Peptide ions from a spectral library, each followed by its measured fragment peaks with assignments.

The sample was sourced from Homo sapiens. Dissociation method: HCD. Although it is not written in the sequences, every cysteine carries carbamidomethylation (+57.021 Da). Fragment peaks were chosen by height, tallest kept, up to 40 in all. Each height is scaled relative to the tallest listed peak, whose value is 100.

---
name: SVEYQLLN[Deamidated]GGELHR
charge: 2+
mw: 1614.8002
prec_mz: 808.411
peak_list:
  - Mz: 110.071
    rel: 16
    assignment: "immonium H"
  - Mz: 120.081
    rel: 6
  - Mz: 129.102
    rel: 6
  - Mz: 136.076
    rel: 15
    assignment: "immonium Y"
  - Mz: 147.113
    rel: 9
  - Mz: 159.113
    rel: 50
    assignment: "a2"
  - Mz: 175.119
    rel: 33
    assignment: "y1"
  - Mz: 181.097
    rel: 6
  - Mz: 187.108
    rel: 44
    assignment: "b2"
  - Mz: 242.150
    rel: 6
    assignment: "int(QL)"
  - Mz: 247.108
    rel: 12
  - Mz: 262.119
    rel: 6
  - Mz: 265.119
    rel: 10
    assignment: "int(EY-CO)"
  - Mz: 275.103
    rel: 13
    assignment: "int(EY-H2O)"
  - Mz: 284.088
    rel: 6
  - Mz: 292.130
    rel: 28
    assignment: "int(YQ)"
  - Mz: 293.114
    rel: 6
    assignment: "int(EY)"
  - Mz: 302.099
    rel: 18
  - Mz: 312.178
    rel: 8
    assignment: "y2"
  - Mz: 316.151
    rel: 48
    assignment: "b3"
  - Mz: 403.162
    rel: 17
    assignment: "int(EYQ-H2O)"
  - Mz: 405.213
    rel: 8
    assignment: "int(YQL)"
  - Mz: 415.182
    rel: 19
  - Mz: 421.172
    rel: 16
    assignment: "int(EYQ)"
  - Mz: 425.262
    rel: 11
    assignment: "y3"
  - Mz: 439.157
    rel: 6
  - Mz: 450.151
    rel: 9
  - Mz: 479.214
    rel: 11
    assignment: "b4"
  - Mz: 611.326
    rel: 8
    assignment: "y5"
  - Mz: 668.348
    rel: 78
    assignment: "y6"
  - Mz: 765.366
    rel: 6
    assignment: "y7-H2O"
  - Mz: 766.348
    rel: 10
    assignment: "y7-NH3"
  - Mz: 783.375
    rel: 100
    assignment: "y7"
  - Mz: 896.459
    rel: 73
    assignment: "y8"
  - Mz: 1009.543
    rel: 42
    assignment: "y9"
  - Mz: 1120.578
    rel: 12
    assignment: "y10-NH3"
  - Mz: 1137.603
    rel: 21
    assignment: "y10"
  - Mz: 1178.631
    rel: 10
  - Mz: 1300.665
    rel: 12
    assignment: "y11"
  - Mz: 1429.709
    rel: 7
    assignment: "y12"
Conf.: very strong, 99%

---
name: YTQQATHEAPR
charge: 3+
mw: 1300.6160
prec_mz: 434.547
peak_list:
  - Mz: 110.072
    rel: 8
    assignment: "immonium H"
  - Mz: 119.050
    rel: 9
  - Mz: 119.082
    rel: 6
  - Mz: 136.076
    rel: 100
    assignment: "immonium Y"
  - Mz: 175.119
    rel: 6
    assignment: "y1"
  - Mz: 192.102
    rel: 40
  - Mz: 195.076
    rel: 5
  - Mz: 202.087
    rel: 4
  - Mz: 212.103
    rel: 4
    assignment: "int(TQ-H2O)"
  - Mz: 230.114
    rel: 10
    assignment: "int(TQ)"
  - Mz: 237.124
    rel: 28
    assignment: "a2"
  - Mz: 239.114
    rel: 6
    assignment: "int(TH)"
  - Mz: 240.098
    rel: 8
  - Mz: 255.146
    rel: 5
    assignment: "y2-NH3"
  - Mz: 265.119
    rel: 7
    assignment: "b2"
  - Mz: 272.172
    rel: 13
    assignment: "y2"
  - Mz: 305.159
    rel: 15
    assignment: "y5^2+"
  - Mz: 310.151
    rel: 3
    assignment: "int(ATH)"
  - Mz: 340.506
    rel: 4
  - Mz: 343.209
    rel: 24
    assignment: "y3"
  - Mz: 355.684
    rel: 6
    assignment: "y6^2+"
  - Mz: 391.201
    rel: 10
    assignment: "y7^2+"
  - Mz: 393.186
    rel: 3
  - Mz: 446.226
    rel: 14
    assignment: "y8-H2O^2+"
  - Mz: 446.720
    rel: 23
    assignment: "y8-NH3^2+"
  - Mz: 455.232
    rel: 7
    assignment: "y8^2+"
  - Mz: 472.253
    rel: 26
    assignment: "y4"
  - Mz: 501.743
    rel: 9
  - Mz: 510.256
    rel: 31
    assignment: "y9-H2O^2+"
  - Mz: 510.750
    rel: 54
    assignment: "y9-NH3^2+"
  - Mz: 519.262
    rel: 5
    assignment: "y9^2+"
  - Mz: 543.262
    rel: 5
  - Mz: 560.780
    rel: 6
    assignment: "y10-H2O^2+"
  - Mz: 569.784
    rel: 27
    assignment: "y10^2+"
  - Mz: 574.775
    rel: 5
  - Mz: 609.311
    rel: 22
    assignment: "y5"
  - Mz: 678.287
    rel: 3
  - Mz: 710.359
    rel: 20
    assignment: "y6"
  - Mz: 781.395
    rel: 28
    assignment: "y7"
  - Mz: 909.454
    rel: 20
    assignment: "y8"
Conf.: very strong, 99%

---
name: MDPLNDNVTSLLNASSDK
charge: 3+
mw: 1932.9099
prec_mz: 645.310
peak_list:
  - Mz: 129.102
    rel: 40
    assignment: "y1-H2O"
  - Mz: 130.086
    rel: 21
    assignment: "y1-NH3"
  - Mz: 147.113
    rel: 45
    assignment: "y1"
  - Mz: 157.133
    rel: 27
  - Mz: 173.129
    rel: 52
    assignment: "int(VT-CO)"
  - Mz: 175.119
    rel: 29
  - Mz: 183.149
    rel: 34
    assignment: "int(PL-CO)"
  - Mz: 197.129
    rel: 30
  - Mz: 201.069
    rel: 39
  - Mz: 201.124
    rel: 22
    assignment: "int(VT)"
  - Mz: 211.144
    rel: 22
    assignment: "int(PL)"
  - Mz: 215.139
    rel: 53
  - Mz: 219.080
    rel: 23
    assignment: "a2"
  - Mz: 247.074
    rel: 41
    assignment: "b2"
  - Mz: 256.166
    rel: 25
  - Mz: 260.196
    rel: 33
  - Mz: 284.197
    rel: 23
  - Mz: 325.187
    rel: 32
    assignment: "int(PLN)"
  - Mz: 349.172
    rel: 41
    assignment: "y3"
  - Mz: 361.243
    rel: 41
  - Mz: 367.233
    rel: 35
  - Mz: 385.243
    rel: 39
  - Mz: 436.203
    rel: 70
    assignment: "y4"
  - Mz: 440.213
    rel: 47
    assignment: "int(DPLN)"
  - Mz: 474.267
    rel: 20
  - Mz: 507.240
    rel: 45
    assignment: "y5"
  - Mz: 537.228
    rel: 24
  - Mz: 554.257
    rel: 48
    assignment: "int(PLNDN)"
  - Mz: 571.253
    rel: 21
    assignment: "b5"
  - Mz: 604.255
    rel: 21
    assignment: "y6-NH3"
  - Mz: 621.284
    rel: 100
    assignment: "y6"
  - Mz: 653.321
    rel: 22
    assignment: "int(PLNDNV)"
  - Mz: 734.366
    rel: 89
    assignment: "y7"
  - Mz: 736.357
    rel: 23
  - Mz: 800.325
    rel: 40
    assignment: "b7"
  - Mz: 802.309
    rel: 25
  - Mz: 802.437
    rel: 25
  - Mz: 847.452
    rel: 38
    assignment: "y8"
  - Mz: 934.482
    rel: 48
    assignment: "y9"
  - Mz: 1035.532
    rel: 63
    assignment: "y10"
Conf.: very strong, 99%

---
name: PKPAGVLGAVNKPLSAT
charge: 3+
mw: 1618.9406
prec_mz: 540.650
peak_list:
  - Mz: 120.066
    rel: 75
    assignment: "y1"
  - Mz: 129.103
    rel: 100
  - Mz: 173.093
    rel: 24
    assignment: "y2-H2O"
  - Mz: 182.082
    rel: 21
  - Mz: 191.103
    rel: 28
    assignment: "y2"
  - Mz: 226.121
    rel: 25
    assignment: "int(PAG)"
  - Mz: 226.155
    rel: 77
    assignment: "b2"
  - Mz: 243.146
    rel: 23
    assignment: "int(NK)"
  - Mz: 261.674
    rel: 22
  - Mz: 284.010
    rel: 46
  - Mz: 297.192
    rel: 25
    assignment: "int(KPA)"
  - Mz: 318.217
    rel: 27
  - Mz: 325.188
    rel: 60
    assignment: "int(PAGV)"
  - Mz: 382.247
    rel: 33
  - Mz: 438.273
    rel: 23
    assignment: "int(PAGVL)"
  - Mz: 453.287
    rel: 20
  - Mz: 454.975
    rel: 20
  - Mz: 470.267
    rel: 18
    assignment: "y5-H2O"
  - Mz: 488.273
    rel: 57
    assignment: "y5"
  - Mz: 550.336
    rel: 62
    assignment: "b6"
  - Mz: 564.352
    rel: 25
  - Mz: 566.333
    rel: 19
  - Mz: 607.356
    rel: 20
  - Mz: 611.349
    rel: 18
  - Mz: 616.367
    rel: 27
    assignment: "y6"
  - Mz: 663.419
    rel: 33
    assignment: "b7"
  - Mz: 678.397
    rel: 29
  - Mz: 688.904
    rel: 17
    assignment: "y15-H2O^2+"
  - Mz: 692.413
    rel: 36
  - Mz: 715.438
    rel: 17
    assignment: "b15^2+"
  - Mz: 715.941
    rel: 23
    assignment: "b15^2+ iso1"
  - Mz: 720.446
    rel: 28
    assignment: "b8"
  - Mz: 730.411
    rel: 87
    assignment: "y7"
  - Mz: 750.951
    rel: 24
    assignment: "b16^2+"
  - Mz: 751.455
    rel: 26
    assignment: "b16^2+ iso1"
  - Mz: 791.481
    rel: 74
    assignment: "b9"
  - Mz: 829.478
    rel: 47
    assignment: "y8"
  - Mz: 890.545
    rel: 20
    assignment: "b10"
  - Mz: 900.512
    rel: 17
    assignment: "y9"
  - Mz: 957.538
    rel: 47
    assignment: "y10"
Conf.: strong, 90%

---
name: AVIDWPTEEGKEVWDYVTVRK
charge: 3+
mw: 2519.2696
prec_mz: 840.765
peak_list:
  - Mz: 129.103
    rel: 12
    assignment: "y1-H2O"
  - Mz: 136.076
    rel: 29
    assignment: "immonium Y"
  - Mz: 143.118
    rel: 41
    assignment: "a2"
  - Mz: 159.092
    rel: 40
    assignment: "immonium W"
  - Mz: 171.113
    rel: 41
    assignment: "b2"
  - Mz: 229.119
    rel: 7
    assignment: "int(ID)"
  - Mz: 336.117
    rel: 8
  - Mz: 375.227
    rel: 7
  - Mz: 399.224
    rel: 8
    assignment: "b4"
  - Mz: 415.196
    rel: 10
    assignment: "int(IDW)"
  - Mz: 457.195
    rel: 7
    assignment: "int(PTEE)"
  - Mz: 503.333
    rel: 13
    assignment: "y4"
  - Mz: 554.289
    rel: 44
  - Mz: 709.300
    rel: 9
  - Mz: 742.370
    rel: 8
  - Mz: 765.462
    rel: 27
    assignment: "y6"
  - Mz: 842.466
    rel: 25
  - Mz: 880.491
    rel: 12
    assignment: "y7"
  - Mz: 904.931
    rel: 9
  - Mz: 938.454
    rel: 11
  - Mz: 959.997
    rel: 15
  - Mz: 966.161
    rel: 12
  - Mz: 968.497
    rel: 100
    assignment: "y16^2+"
  - Mz: 982.505
    rel: 10
  - Mz: 1038.499
    rel: 34
  - Mz: 1052.532
    rel: 10
    assignment: "y17-H2O^2+"
  - Mz: 1056.495
    rel: 12
  - Mz: 1062.035
    rel: 34
  - Mz: 1066.568
    rel: 13
    assignment: "y8"
  - Mz: 1081.564
    rel: 9
  - Mz: 1109.538
    rel: 12
    assignment: "b19^2+"
  - Mz: 1119.049
    rel: 12
    assignment: "y18^2+"
  - Mz: 1131.382
    rel: 9
  - Mz: 1165.639
    rel: 11
    assignment: "y9"
  - Mz: 1175.586
    rel: 11
    assignment: "y19^2+"
  - Mz: 1294.690
    rel: 12
    assignment: "y10"
  - Mz: 1480.792
    rel: 10
  - Mz: 1481.813
    rel: 9
  - Mz: 1543.635
    rel: 8
  - Mz: 2241.424
    rel: 9
Conf.: very strong, 99%